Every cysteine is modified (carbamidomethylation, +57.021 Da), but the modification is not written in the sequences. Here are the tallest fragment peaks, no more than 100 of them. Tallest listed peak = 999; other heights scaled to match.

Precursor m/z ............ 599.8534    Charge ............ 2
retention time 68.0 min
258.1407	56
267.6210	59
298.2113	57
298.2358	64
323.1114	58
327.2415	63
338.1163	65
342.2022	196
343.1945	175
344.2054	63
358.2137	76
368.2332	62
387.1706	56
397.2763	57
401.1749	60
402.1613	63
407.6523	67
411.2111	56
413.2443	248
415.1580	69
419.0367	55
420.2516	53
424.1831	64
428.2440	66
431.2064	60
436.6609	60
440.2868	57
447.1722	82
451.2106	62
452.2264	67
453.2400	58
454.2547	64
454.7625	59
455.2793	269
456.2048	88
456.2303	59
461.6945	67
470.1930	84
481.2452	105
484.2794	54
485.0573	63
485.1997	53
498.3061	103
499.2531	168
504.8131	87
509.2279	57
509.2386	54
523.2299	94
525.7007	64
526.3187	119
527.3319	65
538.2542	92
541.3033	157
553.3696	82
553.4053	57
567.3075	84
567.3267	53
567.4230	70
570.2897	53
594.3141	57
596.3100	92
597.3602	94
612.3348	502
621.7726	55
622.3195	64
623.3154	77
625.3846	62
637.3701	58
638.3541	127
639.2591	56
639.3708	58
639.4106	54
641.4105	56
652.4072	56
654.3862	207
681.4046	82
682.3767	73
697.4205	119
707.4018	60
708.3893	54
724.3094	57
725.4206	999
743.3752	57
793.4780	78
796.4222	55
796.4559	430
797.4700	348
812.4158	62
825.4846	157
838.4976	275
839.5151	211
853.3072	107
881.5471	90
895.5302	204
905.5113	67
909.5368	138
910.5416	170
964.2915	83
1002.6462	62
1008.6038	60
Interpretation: IAAQDLLLAVAT (0.99)
Error: -3.9 ppm; Share of listed intensity explained: 32%; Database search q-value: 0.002; Source protein: Importin-9 (IPO9, Q96P70); Species: Homo sapiens; Peptide ends: one end was not made by the enzyme
Labelled peaks: 298.2113 (int(LLA)); 342.2022 (int(DLL)); 343.1945 (y4-H2O); 481.2452 (b5-H2O); 499.2531 (b5); 594.3141 (b6-H2O); 612.3348 (b6); 697.4205 (a7); 707.4018 (b7-H2O); 708.3893 (b7-NH3); 725.4206 (b7); 797.4700 (y8-H2O); 838.4976 (b8); 881.5471 (a9); 909.5368 (b9); 1008.6038 (b10)

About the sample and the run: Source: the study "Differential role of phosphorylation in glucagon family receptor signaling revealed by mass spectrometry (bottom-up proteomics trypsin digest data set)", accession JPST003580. organism=Homo sapiens. The sample: strain: FreeStyle 293-F; material: cells; treatment: glucagon (1-29); dose: 1 µM; time: 10 min. Digestion was done with trypsin.